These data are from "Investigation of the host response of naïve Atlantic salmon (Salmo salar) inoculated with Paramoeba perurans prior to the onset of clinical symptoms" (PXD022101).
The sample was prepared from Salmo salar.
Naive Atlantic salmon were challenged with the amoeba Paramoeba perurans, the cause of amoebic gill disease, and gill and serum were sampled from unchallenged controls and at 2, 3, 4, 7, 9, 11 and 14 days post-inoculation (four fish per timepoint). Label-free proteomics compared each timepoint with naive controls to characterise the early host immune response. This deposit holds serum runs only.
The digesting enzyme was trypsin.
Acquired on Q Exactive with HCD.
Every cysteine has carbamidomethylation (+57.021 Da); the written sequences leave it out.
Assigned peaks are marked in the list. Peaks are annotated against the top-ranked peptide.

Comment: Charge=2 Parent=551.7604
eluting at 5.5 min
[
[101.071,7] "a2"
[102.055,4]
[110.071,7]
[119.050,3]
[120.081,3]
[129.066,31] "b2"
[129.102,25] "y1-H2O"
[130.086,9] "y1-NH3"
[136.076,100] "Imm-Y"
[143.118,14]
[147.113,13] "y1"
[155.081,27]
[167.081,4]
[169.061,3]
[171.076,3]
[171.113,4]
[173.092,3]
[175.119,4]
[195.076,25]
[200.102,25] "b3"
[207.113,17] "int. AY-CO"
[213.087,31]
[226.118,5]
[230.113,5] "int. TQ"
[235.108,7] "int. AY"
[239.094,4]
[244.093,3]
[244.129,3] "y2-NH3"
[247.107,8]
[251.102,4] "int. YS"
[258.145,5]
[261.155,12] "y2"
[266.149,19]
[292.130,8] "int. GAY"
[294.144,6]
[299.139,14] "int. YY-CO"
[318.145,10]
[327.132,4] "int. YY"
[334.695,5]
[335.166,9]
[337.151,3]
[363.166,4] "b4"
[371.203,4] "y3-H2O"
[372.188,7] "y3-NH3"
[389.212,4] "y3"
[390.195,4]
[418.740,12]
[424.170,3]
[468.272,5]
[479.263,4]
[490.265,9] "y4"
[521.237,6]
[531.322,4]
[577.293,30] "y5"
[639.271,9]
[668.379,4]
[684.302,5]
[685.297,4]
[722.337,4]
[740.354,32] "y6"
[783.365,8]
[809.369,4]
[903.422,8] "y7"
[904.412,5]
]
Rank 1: AGAYYSTQNK
Posterior probability: 0.99
Modified residues: none
Chemical formula: C48H71N13O17
Calculated monoisotopic mass: 1101.5091 Da
Precursor error: -2.6 ppm
Share of listed intensity explained: 57%
Cleavages seen: 8 of 9